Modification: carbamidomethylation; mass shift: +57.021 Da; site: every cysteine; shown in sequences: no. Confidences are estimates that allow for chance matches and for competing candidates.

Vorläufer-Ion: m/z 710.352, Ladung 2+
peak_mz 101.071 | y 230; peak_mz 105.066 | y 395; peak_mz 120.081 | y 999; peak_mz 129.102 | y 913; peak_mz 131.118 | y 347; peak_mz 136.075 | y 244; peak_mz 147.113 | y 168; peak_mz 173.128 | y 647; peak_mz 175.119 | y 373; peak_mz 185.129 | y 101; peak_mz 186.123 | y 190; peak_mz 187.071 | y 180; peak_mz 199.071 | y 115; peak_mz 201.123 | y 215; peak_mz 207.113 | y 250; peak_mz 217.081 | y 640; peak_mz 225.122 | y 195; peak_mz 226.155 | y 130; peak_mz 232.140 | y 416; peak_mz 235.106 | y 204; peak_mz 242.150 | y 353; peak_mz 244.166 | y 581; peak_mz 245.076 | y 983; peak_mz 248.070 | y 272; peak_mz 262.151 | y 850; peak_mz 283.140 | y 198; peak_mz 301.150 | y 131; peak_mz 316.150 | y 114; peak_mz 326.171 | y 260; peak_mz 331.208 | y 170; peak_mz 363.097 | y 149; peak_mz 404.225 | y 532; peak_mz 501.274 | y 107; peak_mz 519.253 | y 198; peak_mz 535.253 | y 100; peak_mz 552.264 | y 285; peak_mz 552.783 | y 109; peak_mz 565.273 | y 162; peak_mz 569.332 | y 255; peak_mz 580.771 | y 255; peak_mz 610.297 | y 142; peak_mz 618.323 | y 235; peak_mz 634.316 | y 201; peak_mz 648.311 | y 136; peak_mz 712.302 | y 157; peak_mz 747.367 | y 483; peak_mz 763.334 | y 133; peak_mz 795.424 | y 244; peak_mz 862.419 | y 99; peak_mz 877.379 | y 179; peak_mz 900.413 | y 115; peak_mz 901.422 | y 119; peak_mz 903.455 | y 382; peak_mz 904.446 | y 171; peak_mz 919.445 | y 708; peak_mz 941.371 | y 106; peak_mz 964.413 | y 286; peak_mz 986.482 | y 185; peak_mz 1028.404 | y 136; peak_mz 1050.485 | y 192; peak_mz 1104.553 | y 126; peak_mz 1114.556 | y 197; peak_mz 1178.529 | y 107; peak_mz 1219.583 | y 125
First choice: LQQM[Oxidation]GVEVDGTAR
Match probability: 98%
Elemental formula: C57H98N18O22S
Share of listed intensity explained: 21%
Bond coverage: 8 of 12
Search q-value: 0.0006
Protein match: Anaphase-promoting complex subunit 4 WD40 domain-containing protein (PANT1444_LOCUS3719, A0A7S0E4G5)
Fragment ions:
101.071  immonium Q
175.119  y1
225.122  b2-NH3
242.150  b2
301.150  y6-NH3^2+
404.225  y4
519.253  y5
580.771  y11-H2O^2+
618.323  y6
747.367  y7
903.455  y9
1050.485  y10
1114.556  y11-CH4SO

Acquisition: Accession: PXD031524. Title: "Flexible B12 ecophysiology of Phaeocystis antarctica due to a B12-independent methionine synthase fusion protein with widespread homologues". Sampled organism(s): Phaeocystis antarctica. The sample was digested using trypsin. What were the spectra measured on? Q Exactive.